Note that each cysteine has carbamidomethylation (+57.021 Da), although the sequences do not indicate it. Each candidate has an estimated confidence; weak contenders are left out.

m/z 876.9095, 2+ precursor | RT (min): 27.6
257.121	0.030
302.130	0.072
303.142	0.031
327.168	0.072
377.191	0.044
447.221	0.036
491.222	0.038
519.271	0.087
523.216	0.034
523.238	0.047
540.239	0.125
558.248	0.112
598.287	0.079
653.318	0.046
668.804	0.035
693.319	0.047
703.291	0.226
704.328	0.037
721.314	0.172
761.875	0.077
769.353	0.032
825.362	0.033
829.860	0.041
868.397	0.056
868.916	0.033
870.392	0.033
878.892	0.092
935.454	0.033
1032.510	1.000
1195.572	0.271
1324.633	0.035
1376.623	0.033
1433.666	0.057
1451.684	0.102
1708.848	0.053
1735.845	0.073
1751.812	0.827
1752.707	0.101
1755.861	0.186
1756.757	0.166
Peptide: ETAAGQYPSETVAAMAR
P(correct): 0.90
Modified residues: none
Chemical formula: C73H117N21O27S
Intensity explained: 57%
Protein: Pyruvate kinase II (pykA, P21599)
Location: 320-336
Taxon: Escherichia coli
Order not shown by the fragments: E1-T2, A4-Q6, S9-V12, M15-R17
What each peak is:
257.121	0.030 (internal AGQ)
302.130	0.072 (b3+)
303.142	0.031 (unknown)
327.168	0.072 (unknown)
377.191	0.044 (y3+)
447.221	0.036 (unknown)
491.222	0.038 (unknown)
519.271	0.087 (y5+)
523.216	0.034 (unknown)
523.238	0.047 (unknown)
540.239	0.125 (b6-H2O+)
558.248	0.112 (b6+)
598.287	0.079 (y11++)
653.318	0.046 (y12-H2O++)
668.804	0.035 (unknown)
693.319	0.047 (a7+)
703.291	0.226 (b7-H2O+)
704.328	0.037 (unknown)
721.314	0.172 (b7+)
761.875	0.077 (y15++)
769.353	0.032 (unknown)
825.362	0.033 (unknown)
829.860	0.041 (unknown)
868.397	0.056 (p-NH3++)
868.916	0.033 (unknown)
870.392	0.033 (unknown)
878.892	0.092 (unknown)
935.454	0.033 (y9+)
1032.510	1.000 (y10+)
1195.572	0.271 (y11+)
1324.633	0.035 (unknown)
1376.623	0.033 (b14+)
1433.666	0.057 (y14-H2O+)
1451.684	0.102 (y14+)
1708.848	0.053 (unknown)
1735.845	0.073 (unknown)
1751.812	0.827 (unknown)
1752.707	0.101 (unknown)
1755.861	0.186 (unknown)
1756.757	0.166 (unknown)

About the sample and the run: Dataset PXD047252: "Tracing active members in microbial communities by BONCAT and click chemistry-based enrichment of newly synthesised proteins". Species listed for the study: Saccharomyces cerevisiae and Escherichia coli str. K-12 substr. W3110. The digesting enzyme was trypsin. Run on Bruker Daltonics timsTOF series.